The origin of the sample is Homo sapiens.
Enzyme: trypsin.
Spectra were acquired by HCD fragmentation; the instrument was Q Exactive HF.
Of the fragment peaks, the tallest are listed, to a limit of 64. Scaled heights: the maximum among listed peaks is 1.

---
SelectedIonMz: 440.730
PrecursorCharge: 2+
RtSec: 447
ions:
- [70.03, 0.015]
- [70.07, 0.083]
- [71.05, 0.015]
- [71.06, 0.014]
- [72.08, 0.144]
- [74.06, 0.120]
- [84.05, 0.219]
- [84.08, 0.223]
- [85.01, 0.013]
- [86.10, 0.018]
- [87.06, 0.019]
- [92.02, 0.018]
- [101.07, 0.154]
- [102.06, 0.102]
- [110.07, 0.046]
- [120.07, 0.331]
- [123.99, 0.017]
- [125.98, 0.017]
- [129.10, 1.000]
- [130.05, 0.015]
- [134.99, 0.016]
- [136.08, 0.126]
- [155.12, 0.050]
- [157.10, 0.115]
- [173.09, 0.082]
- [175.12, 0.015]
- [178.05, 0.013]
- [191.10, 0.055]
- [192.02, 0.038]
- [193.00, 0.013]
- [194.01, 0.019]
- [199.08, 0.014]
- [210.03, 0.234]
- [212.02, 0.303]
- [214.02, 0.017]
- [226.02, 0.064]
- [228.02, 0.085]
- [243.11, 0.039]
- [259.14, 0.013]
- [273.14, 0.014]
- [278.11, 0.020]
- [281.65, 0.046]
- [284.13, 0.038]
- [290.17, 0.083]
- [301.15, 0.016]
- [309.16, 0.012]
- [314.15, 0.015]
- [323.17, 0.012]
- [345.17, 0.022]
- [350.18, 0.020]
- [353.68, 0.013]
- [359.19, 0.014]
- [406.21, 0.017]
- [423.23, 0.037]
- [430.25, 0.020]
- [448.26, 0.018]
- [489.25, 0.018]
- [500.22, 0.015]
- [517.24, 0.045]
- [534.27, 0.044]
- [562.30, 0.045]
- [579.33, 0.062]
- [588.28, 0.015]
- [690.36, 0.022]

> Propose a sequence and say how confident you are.
- GVKYNQAT 95%

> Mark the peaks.
immonium V = 72.08; immonium T = 74.06; immonium Q-NH3 = 84.05; immonium K-NH3 = 84.08; immonium N = 87.06; immonium Q = 101.07; y1-H2O = 102.06; y1 = 120.07; a2 = 129.10; immonium Y = 136.08; b2 = 157.10; y2-H2O = 173.09; y2 = 191.10; int. NQ = 243.11; b5-NH3^2 = 273.14; int. YN = 278.11; b5^2 = 281.65; y3-H2O = 301.15; int. NQA = 314.15; y6-H2O^2 = 353.68; int. KYN = 406.21; b4-H2O = 430.25; b4 = 448.26; int. KYNQ = 534.27; b5 = 562.30; b6 = 690.36

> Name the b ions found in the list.
b2, b4, b5 and b6.

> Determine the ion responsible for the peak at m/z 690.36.
The signal at m/z 690.36 is annotated b6: the first 6 residues (GVKYNQ), charge 1+.

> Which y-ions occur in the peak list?
y1 and y2.

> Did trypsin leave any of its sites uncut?
Missed sites: 1, after K3.